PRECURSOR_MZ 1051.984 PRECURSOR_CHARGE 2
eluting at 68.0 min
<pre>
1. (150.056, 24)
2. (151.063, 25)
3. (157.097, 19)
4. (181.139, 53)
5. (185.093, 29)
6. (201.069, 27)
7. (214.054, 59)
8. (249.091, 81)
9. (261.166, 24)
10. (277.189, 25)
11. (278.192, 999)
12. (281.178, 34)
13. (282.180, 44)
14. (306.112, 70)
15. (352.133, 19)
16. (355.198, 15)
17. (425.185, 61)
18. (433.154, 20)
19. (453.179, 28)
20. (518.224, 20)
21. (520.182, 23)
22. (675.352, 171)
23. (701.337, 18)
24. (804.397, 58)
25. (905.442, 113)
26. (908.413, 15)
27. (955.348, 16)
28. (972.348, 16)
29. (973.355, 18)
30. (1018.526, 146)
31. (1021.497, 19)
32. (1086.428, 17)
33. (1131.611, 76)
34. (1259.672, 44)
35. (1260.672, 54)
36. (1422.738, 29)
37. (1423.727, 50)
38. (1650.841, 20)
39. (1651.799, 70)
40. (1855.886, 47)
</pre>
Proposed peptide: TM[+15.9949]GFC[+125.0477]YQILTEPNADPR[+6.0201]
Posterior probability: 0.90
Other possibilities: none
Source protein: Importin-7 (IPO7, O95373) | Protein positions: 411-427 | Protein's organism: Homo sapiens
Marked peaks:
278.192 y2
675.352 y6
1018.526 y9
905.442 y8
249.091 b2
1131.611 y10
306.112 b3
425.185 a4
804.397 y7
1260.672 y11 13C
181.139 y1
1259.672 y11
185.093 b2-CH4SO
1422.738 y12
453.179 b4
261.166 y2-NH3
433.154 internal GFC[+125.0477]
352.133 internal M[+15.9949]GF

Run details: Organism of origin: Homo sapiens. Experimental condition: strain: HAP1; material: cells; dose: 5 µM; time: 4 hours; extract: diGly (ubiquitin remnant) peptide enrichment. The peptides come from proteins digested with trypsin. The peptide ions were fragmented by HCD; the mass spectrometer was Q Exactive Plus.